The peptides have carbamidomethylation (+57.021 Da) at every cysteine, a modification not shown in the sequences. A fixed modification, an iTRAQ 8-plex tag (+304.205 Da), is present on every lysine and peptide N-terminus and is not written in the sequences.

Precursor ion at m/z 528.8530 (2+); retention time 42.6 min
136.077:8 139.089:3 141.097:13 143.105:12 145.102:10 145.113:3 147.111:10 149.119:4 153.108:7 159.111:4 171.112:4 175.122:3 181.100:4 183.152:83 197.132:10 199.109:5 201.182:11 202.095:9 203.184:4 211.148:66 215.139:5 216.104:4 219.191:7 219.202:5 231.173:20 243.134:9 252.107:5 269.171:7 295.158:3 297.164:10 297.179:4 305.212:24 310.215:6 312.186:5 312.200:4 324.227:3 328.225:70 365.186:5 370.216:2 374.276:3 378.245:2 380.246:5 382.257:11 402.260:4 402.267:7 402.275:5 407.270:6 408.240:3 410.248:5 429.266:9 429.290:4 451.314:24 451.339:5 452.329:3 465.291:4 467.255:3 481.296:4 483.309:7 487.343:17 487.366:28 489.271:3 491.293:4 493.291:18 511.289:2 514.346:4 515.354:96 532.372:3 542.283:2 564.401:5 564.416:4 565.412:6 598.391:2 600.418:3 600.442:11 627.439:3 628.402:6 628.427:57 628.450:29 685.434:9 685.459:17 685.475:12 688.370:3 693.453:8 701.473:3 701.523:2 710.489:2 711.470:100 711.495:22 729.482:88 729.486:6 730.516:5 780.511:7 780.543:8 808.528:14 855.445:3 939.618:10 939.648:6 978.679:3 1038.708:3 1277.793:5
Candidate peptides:
1. PLLTPLV (0.98)
Mods: only the fixed ones
Chemical formula: C44[13C]7H89N10[15N]O12
Theoretical neutral mass: 1055.6897 Da
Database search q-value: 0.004
Stretches of unproven order: none
Fragment matches: 231.173 y2, 305.212 whole tag, 310.215 y3-H2O, 328.225 y3, 374.276 a1, 402.267 b1, 429.266 y4, 515.354 b2, 600.442 a3, 628.427 b3, 711.470 b4-H2O, 729.482 b4, 808.528 b5-H2O, 939.618 b6

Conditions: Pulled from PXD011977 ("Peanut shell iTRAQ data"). Sample species: Arachis hypogaea. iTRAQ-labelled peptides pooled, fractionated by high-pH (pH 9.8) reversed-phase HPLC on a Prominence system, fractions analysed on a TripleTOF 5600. The sample: run type: fraction series; material: shell; extract: high-pH reversed-phase peptide fraction; itraq channels: mixed treatment conditions. The protease used was trypsin. Mass spectrometer: TripleTOF 5600.